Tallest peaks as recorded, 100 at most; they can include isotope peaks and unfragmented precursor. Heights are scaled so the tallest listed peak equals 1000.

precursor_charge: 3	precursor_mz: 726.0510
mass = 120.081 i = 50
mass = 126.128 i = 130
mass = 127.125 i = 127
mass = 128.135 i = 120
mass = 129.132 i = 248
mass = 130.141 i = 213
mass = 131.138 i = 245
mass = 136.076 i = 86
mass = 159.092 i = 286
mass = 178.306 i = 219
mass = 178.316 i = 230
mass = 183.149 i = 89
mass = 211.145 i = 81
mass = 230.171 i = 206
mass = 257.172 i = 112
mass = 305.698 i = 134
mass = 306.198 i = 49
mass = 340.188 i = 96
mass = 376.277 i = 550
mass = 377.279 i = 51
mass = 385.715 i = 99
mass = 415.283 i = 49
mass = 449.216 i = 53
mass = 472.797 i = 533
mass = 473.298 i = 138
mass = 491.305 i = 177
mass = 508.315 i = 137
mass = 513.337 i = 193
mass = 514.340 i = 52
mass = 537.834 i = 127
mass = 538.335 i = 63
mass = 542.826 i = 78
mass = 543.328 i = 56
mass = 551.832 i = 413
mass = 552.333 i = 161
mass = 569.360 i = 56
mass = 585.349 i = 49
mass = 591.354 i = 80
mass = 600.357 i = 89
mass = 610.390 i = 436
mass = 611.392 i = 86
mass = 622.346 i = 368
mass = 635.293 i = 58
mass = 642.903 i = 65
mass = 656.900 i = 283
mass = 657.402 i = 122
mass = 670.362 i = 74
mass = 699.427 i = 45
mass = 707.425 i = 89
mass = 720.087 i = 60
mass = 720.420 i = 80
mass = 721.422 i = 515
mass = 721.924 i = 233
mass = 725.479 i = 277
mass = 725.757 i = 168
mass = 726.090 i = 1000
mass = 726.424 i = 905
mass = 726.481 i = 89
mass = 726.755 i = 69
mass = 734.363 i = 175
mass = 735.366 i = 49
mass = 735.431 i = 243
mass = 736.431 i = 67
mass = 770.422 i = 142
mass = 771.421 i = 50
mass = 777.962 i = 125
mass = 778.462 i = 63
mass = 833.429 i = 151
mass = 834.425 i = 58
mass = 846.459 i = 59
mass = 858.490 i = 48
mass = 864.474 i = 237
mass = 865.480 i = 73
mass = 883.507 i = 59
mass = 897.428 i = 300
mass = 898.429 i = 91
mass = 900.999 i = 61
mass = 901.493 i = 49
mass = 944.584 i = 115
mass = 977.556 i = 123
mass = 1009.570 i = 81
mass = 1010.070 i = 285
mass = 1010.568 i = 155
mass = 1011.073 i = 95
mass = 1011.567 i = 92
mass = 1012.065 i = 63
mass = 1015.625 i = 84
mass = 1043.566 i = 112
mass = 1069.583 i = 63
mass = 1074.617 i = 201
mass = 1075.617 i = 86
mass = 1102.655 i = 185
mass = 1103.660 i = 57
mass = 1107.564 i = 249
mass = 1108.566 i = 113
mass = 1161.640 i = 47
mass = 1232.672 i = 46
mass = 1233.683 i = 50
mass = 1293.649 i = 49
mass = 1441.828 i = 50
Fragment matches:
ion	m/z
tag reporter	126.128
tag reporter	127.125
tag reporter	128.135
tag reporter	129.132
tag reporter	130.141
tag reporter	131.138
imm(Y)	136.076
imm(W)	159.092
tag ion	230.171
y(2)(2+)	257.172
y(3)(2+)	305.698
y(3)(2+)+i	306.198
y(1)	376.277
y(1)+i	377.279
y(4)(2+)	385.715
y(2)	513.337
y(2)+i	514.340
y(3)	610.390
y(3)+i	611.392
b(3)	635.293
b(4)-CH4SO	670.362
b(4)	734.363
b(4)+i	735.366
y(4)	770.422
y(4)+i	771.421
b(5)-CH4SO	833.429
b(5)-CH4SO+i	834.425
y(5)	883.507
b(5)	897.428
b(5)+i	898.429
b(7)-CH4SO	1043.566
y(6)	1069.583
b(7)	1107.564
b(7)+i	1108.566
b(8)	1293.649
What it could be:
1. [+229.1629]-EM[+15.9949]EVYPIWLC[+57.0215]PHK[+229.1629] - near certain, 99%
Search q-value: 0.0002; Protein: Delta(24)-sterol reductase (DIM, Q39085); Residues whose order the peaks leave open: E1-E3, P6-I7

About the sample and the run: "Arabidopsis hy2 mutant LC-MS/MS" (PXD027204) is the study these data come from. Sampled organism(s): Arabidopsis thaliana. Experimental condition: strain: Col-4; material: seedlings; genotype: wild type; medium: half-strength Murashige and Skoog, 1% sucrose, agar; fraction: 5. Protease: trypsin. Instrument = Orbitrap Fusion Lumos; fragmentation = HCD.